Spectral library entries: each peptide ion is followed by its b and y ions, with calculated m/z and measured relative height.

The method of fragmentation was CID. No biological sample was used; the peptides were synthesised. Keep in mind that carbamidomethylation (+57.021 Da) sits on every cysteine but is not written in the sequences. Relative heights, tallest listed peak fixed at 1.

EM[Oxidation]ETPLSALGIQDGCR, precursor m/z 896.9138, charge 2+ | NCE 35
805.362; I=1.000 (y7),
1286.630; I=0.901 (b12),
1286.652; I=0.901 (y12),
635.257; I=0.616 (y5),
1076.515; I=0.537 (y10),
918.446; I=0.438 (y8),
989.483; I=0.368 (y9),
988.466; I=0.245 (b9),
1158.571; I=0.214 (b11),
507.176; I=0.207 (b4),
507.198; I=0.207 (y4),
643.830; I=0.184 (y12^2),
748.341; I=0.173 (y6),
392.171; I=0.130 (y3),
875.382; I=0.117 (b8),
717.312; I=0.083 (b6),
1387.700; I=0.082 (y13),
804.344; I=0.077 (b7),
694.354; I=0.062 (y13^2),
1401.657; I=0.059 (b13),
1516.742; I=0.048 (y14),
1045.487; I=0.045 (b10),
758.875; I=0.028 (y14^2),
1189.599; I=0.026 (y11),
832.393; I=0.022 (y15^2),
1618.709; I=0.020 (b15),
406.128; I=0.018 (b3),
277.085; I=0.012 (b2),
335.150; I=0.009 (y2),
1458.678; I=0.006 (b14),
604.228; I=0.005 (b5),
538.761; I=0.004 (y10^2),
495.245; I=0.002 (y9^2),
595.303; I=0.002 (y11^2)

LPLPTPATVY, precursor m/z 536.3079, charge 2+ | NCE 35
890.535; I=1.000 (b9),
522.329; I=0.733 (b5),
550.287; I=0.603 (y5),
182.081; I=0.343 (y1),
791.466; I=0.131 (b8),
324.228; I=0.108 (b3),
281.150; I=0.072 (y2),
382.197; I=0.071 (y3),
211.144; I=0.062 (b2),
690.419; I=0.048 (b7),
421.281; I=0.025 (b4),
748.388; I=0.024 (y7),
861.472; I=0.008 (y8),
453.234; I=0.006 (y4),
651.335; I=0.005 (y6),
958.524; I=0.002 (y9)

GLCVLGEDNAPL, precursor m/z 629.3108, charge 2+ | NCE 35
729.360; I=1.000 (b7),
828.410; I=0.979 (y8),
715.326; I=0.878 (y7),
1029.467; I=0.777 (b10),
543.296; I=0.757 (b5),
529.262; I=0.722 (y5),
229.155; I=0.479 (y2),
430.212; I=0.363 (b4),
600.317; I=0.163 (b6),
331.143; I=0.135 (b3),
658.304; I=0.099 (y6),
958.430; I=0.092 (b9),
844.387; I=0.068 (b8),
927.478; I=0.064 (y9),
300.192; I=0.048 (y3),
414.235; I=0.046 (y4),
1126.520; I=0.039 (b11)

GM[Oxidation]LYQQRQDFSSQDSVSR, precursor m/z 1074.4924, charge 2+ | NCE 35
1012.469; I=1.000 (y9),
448.251; I=0.585 (y4),
1136.515; I=0.395 (b9),
1700.733; I=0.302 (b14),
1021.488; I=0.136 (b8),
865.401; I=0.115 (y8),
972.464; I=0.088 (y16^2),
770.361; I=0.075 (y13^2),
1255.555; I=0.070 (y11),
778.369; I=0.069 (y7),
691.337; I=0.069 (y6),
1127.496; I=0.063 (y10),
893.430; I=0.048 (b7),
1283.584; I=0.046 (b10),
834.390; I=0.043 (y14^2),
729.328; I=0.033 (b12^2),
1370.616; I=0.031 (b11),
943.921; I=0.020 (b16^2),
481.212; I=0.019 (b4),
706.332; I=0.018 (y12^2),
850.870; I=0.017 (b14^2),
737.329; I=0.016 (b6),
506.738; I=0.014 (y9^2),
915.922; I=0.013 (y15^2),
1585.706; I=0.009 (b13),
361.219; I=0.009 (y3),
563.278; I=0.009 (y5),
793.357; I=0.009 (b13^2),
609.270; I=0.009 (b5),
1457.648; I=0.008 (b12),
564.252; I=0.007 (y10^2),
642.296; I=0.006 (b10^2),
1411.656; I=0.006 (y12),
568.761; I=0.005 (b9^2),
1973.866; I=0.005 (b17),
1886.834; I=0.004 (b16)

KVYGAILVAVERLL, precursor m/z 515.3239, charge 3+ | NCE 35
706.935; I=1.000 (b13^2),
650.393; I=0.376 (b12^2),
458.287; I=0.339 (b9^2),
629.398; I=0.281 (y5),
530.330; I=0.260 (y4),
422.768; I=0.260 (b8^2),
700.435; I=0.182 (y6),
745.461; I=0.124 (b7),
507.821; I=0.094 (b10^2),
401.287; I=0.093 (y3),
350.721; I=0.083 (y6^2),
572.342; I=0.082 (b11^2),
400.255; I=0.081 (y7^2),
844.529; I=0.078 (b8),
373.234; I=0.064 (b7^2),
915.566; I=0.051 (b9),
315.203; I=0.050 (y5^2),
632.377; I=0.046 (b6),
799.504; I=0.040 (y7),
245.186; I=0.040 (y2),
456.797; I=0.018 (y8^2),
519.293; I=0.010 (b5),
391.234; I=0.005 (b3),
658.900; I=0.003 (y12^2),
228.171; I=0.003 (b2),
316.692; I=0.002 (b6^2),
448.255; I=0.001 (b4),
201.147; I=0.001 (y3^2),
1014.635; I=0.001 (b10),
912.588; I=0.001 (y8),
265.668; I=0.001 (y4^2),
260.150; I=0.001 (b5^2),
577.369; I=0.001 (y11^2),
1025.672; I=0.001 (y9),
513.340; I=0.001 (y9^2)

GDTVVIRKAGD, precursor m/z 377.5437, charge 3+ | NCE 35
479.788; I=1.000 (y9^2),
379.730; I=0.287 (y7^2),
429.264; I=0.283 (y8^2),
537.301; I=0.132 (y10^2),
470.782; I=0.122 (b9^2),
173.056; I=0.107 (b2),
330.195; I=0.065 (y6^2),
273.653; I=0.045 (y5^2),
274.103; I=0.045 (b3),
371.216; I=0.022 (b7^2),
546.299; I=0.014 (y5),
499.293; I=0.014 (b10^2),
472.240; I=0.013 (b5),
373.172; I=0.010 (b4),
262.103; I=0.009 (y3),
134.045; I=0.009 (y1),
659.383; I=0.006 (y6),
191.066; I=0.006 (y2),
390.198; I=0.005 (y4),
435.264; I=0.004 (b8^2),
758.452; I=0.002 (y7),
585.324; I=0.001 (b6)

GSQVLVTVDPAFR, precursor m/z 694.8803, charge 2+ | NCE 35
605.304; I=1.000 (y5),
805.420; I=1.000 (y7),
584.340; I=0.593 (b6),
904.489; I=0.573 (y8),
490.277; I=0.514 (y4),
685.388; I=0.455 (b7),
704.373; I=0.436 (y6),
784.456; I=0.420 (b8),
485.272; I=0.268 (b5),
899.483; I=0.232 (b9),
1017.573; I=0.196 (y9),
372.188; I=0.087 (b4),
1116.641; I=0.048 (y10),
1214.642; I=0.038 (b12),
622.854; I=0.033 (y11^2),
1067.573; I=0.024 (b11),
666.370; I=0.022 (y12^2),
273.119; I=0.021 (b3),
322.187; I=0.017 (y2),
393.224; I=0.015 (y3),
996.536; I=0.009 (b10),
558.824; I=0.006 (y10^2),
509.290; I=0.005 (y9^2),
1244.700; I=0.001 (y11)

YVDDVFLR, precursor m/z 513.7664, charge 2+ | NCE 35
764.394; I=1.000 (y6),
263.139; I=0.240 (b2),
435.271; I=0.179 (y3),
649.367; I=0.083 (y5),
592.261; I=0.059 (b5),
534.340; I=0.058 (y4),
493.193; I=0.054 (b4),
378.166; I=0.053 (b3),
863.462; I=0.032 (y7),
288.203; I=0.029 (y2),
175.119; I=0.020 (y1),
852.414; I=0.018 (b7),
739.330; I=0.012 (b6),
432.235; I=0.004 (y7^2),
325.187; I=0.002 (y5^2),
382.701; I=0.001 (y6^2)

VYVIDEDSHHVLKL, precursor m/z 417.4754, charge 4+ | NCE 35
468.921; I=1.000 (y12^3),
399.184; I=0.507 (b10^3),
596.801; I=0.275 (y10^2),
653.344; I=0.196 (y11^2),
523.275; I=0.191 (y13^3),
263.139; I=0.146 (b2),
598.273; I=0.143 (b10^2),
474.767; I=0.140 (y8^2),
475.292; I=0.140 (b4),
539.288; I=0.130 (y9^2),
398.203; I=0.101 (y10^3),
435.898; I=0.092 (y11^3),
373.281; I=0.071 (y3),
359.861; I=0.063 (y9^3),
362.207; I=0.056 (b3),
590.318; I=0.055 (b5),
704.349; I=0.051 (b12^2),
316.847; I=0.040 (y8^3),
260.197; I=0.024 (y2),
278.505; I=0.021 (y7^3),
132.102; I=0.017 (y1),
609.408; I=0.017 (y5),
305.208; I=0.013 (y5^2),
472.349; I=0.012 (y4),
719.361; I=0.006 (b6),
187.144; I=0.005 (y3^2),
249.494; I=0.005 (y6^3),
834.388; I=0.003 (b7),
432.207; I=0.002 (b11^3),
833.499; I=0.001 (y7),
417.253; I=0.001 (y7^2),
746.467; I=0.001 (y6),
203.808; I=0.001 (y5^3),
948.526; I=0.001 (y8),
768.396; I=0.001 (b13^2),
1058.479; I=0.001 (b9)

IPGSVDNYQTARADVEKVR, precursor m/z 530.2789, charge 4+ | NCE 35
636.855; I=1.000 (y11^2),
572.825; I=0.202 (y10^2),
744.857; I=0.163 (b14^2),
315.700; I=0.119 (y5^2),
832.921; I=0.104 (y14^2),
588.639; I=0.102 (y15^3),
555.617; I=0.078 (y14^3),
683.336; I=0.074 (b7),
517.274; I=0.061 (y13^3),
718.386; I=0.051 (y12^2),
479.260; I=0.042 (y12^3),
402.282; I=0.038 (y3),
522.301; I=0.031 (y9^2),
424.905; I=0.027 (y11^3),
211.144; I=0.024 (b2),
775.408; I=0.024 (y13^2),
569.293; I=0.020 (b6),
882.455; I=0.018 (y15^2),
794.392; I=0.016 (b15^2),
382.219; I=0.015 (y10^3),
954.482; I=0.014 (y17^2),
846.399; I=0.012 (b8),
274.187; I=0.012 (y2),
925.971; I=0.011 (y16^2),
454.266; I=0.010 (b5),
486.783; I=0.010 (y8^2),
201.645; I=0.008 (y3^2),
175.119; I=0.007 (y1),
355.198; I=0.007 (b4),
816.457; I=0.007 (y7),
858.913; I=0.005 (b16^2),
615.643; I=0.004 (b17^3),
648.666; I=0.004 (b18^3),
651.826; I=0.004 (b12^2),
268.166; I=0.004 (b3),
348.537; I=0.003 (y9^3),
974.458; I=0.003 (b9),
266.166; I=0.002 (y4^2),
687.344; I=0.002 (b13^2),
373.214; I=0.001 (y6^2),
531.325; I=0.001 (y4),
922.961; I=0.001 (b17^2),
408.732; I=0.001 (y7^2),
249.145; I=0.001 (y6^3),
272.824; I=0.001 (y7^3),
1272.702; I=0.001 (y11)

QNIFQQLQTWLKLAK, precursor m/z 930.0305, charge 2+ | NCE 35
1228.741; I=1.000 (y10),
859.540; I=0.993 (y7),
1100.683; I=0.990 (y9),
987.599; I=0.974 (y8),
856.978; I=0.964 (b14^2),
866.001; I=0.818 (y14^2),
808.980; I=0.798 (y13^2),
1356.800; I=0.770 (y11),
1503.868; I=0.757 (y12),
758.492; I=0.654 (y6),
572.413; I=0.561 (y5),
752.438; I=0.456 (y12^2),
821.459; I=0.436 (b13^2),
1101.569; I=0.427 (b9),
872.462; I=0.420 (b7),
331.234; I=0.377 (y3),
459.329; I=0.371 (y4),
1400.732; I=0.356 (b11),
1616.952; I=0.330 (y13),
759.378; I=0.329 (b6),
1000.521; I=0.304 (b8),
356.193; I=0.207 (b3),
1287.648; I=0.187 (b10),
631.320; I=0.186 (b5),
1712.948; I=0.146 (b14),
503.261; I=0.137 (b4),
1641.911; I=0.120 (b13),
430.274; I=0.090 (y7^2),
678.904; I=0.086 (y11^2),
1528.827; I=0.063 (b12),
1730.995; I=0.027 (y14)

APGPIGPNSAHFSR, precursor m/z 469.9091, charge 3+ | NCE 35
620.315; I=1.000 (y12^2),
486.736; I=0.404 (y9^2),
458.225; I=0.328 (y8^2),
591.804; I=0.328 (y11^2),
543.278; I=0.229 (y10^2),
546.278; I=0.102 (y4),
409.219; I=0.099 (y3),
590.330; I=0.067 (b7),
273.643; I=0.064 (y4^2),
668.841; I=0.063 (y13^2),
169.097; I=0.052 (b2),
436.255; I=0.052 (b5),
500.254; I=0.051 (b11^2),
617.304; I=0.038 (b13^2),
617.315; I=0.038 (y5),
573.788; I=0.027 (b12^2),
862.442; I=0.027 (b10),
226.119; I=0.026 (b3),
704.347; I=0.025 (y6),
704.373; I=0.025 (b8),
791.405; I=0.024 (b9),
972.465; I=0.016 (y9),
493.277; I=0.015 (b6),
262.151; I=0.014 (y2),
309.161; I=0.012 (y5^2),
352.677; I=0.011 (y6^2),
915.443; I=0.011 (y8),
323.171; I=0.010 (b4),
175.119; I=0.007 (y1),
818.390; I=0.003 (y7),
1085.549; I=0.002 (y10),
205.113; I=0.002 (y3^2)

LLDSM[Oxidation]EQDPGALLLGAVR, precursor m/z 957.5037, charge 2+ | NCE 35
966.609; I=1.000 (y10),
948.398; I=0.676 (b8),
1081.636; I=0.290 (y11),
628.414; I=0.261 (y6),
402.246; I=0.241 (y4),
515.330; I=0.211 (y5),
741.498; I=0.203 (y7),
1512.761; I=0.156 (b14),
1209.695; I=0.124 (y12),
833.371; I=0.120 (b7),
1286.593; I=0.119 (b12),
1399.677; I=0.116 (b13),
1173.509; I=0.111 (b11),
1338.738; I=0.094 (y13),
844.420; I=0.090 (y16^2),
786.906; I=0.073 (y15^2),
705.312; I=0.065 (b6),
1739.888; I=0.063 (b17),
812.535; I=0.051 (y8),
869.557; I=0.046 (y9),
1640.820; I=0.041 (b16),
1102.472; I=0.038 (b10),
743.390; I=0.035 (y14^2),
576.270; I=0.029 (b5),
1485.773; I=0.025 (y14),
345.224; I=0.023 (y3),
1569.783; I=0.023 (b15),
274.187; I=0.014 (y2),
1045.451; I=0.011 (b9),
1572.805; I=0.011 (y15),
342.202; I=0.011 (b3),
1687.832; I=0.010 (y16),
429.234; I=0.009 (b4),
605.351; I=0.007 (y12^2),
541.322; I=0.006 (y11^2),
435.282; I=0.003 (y9^2)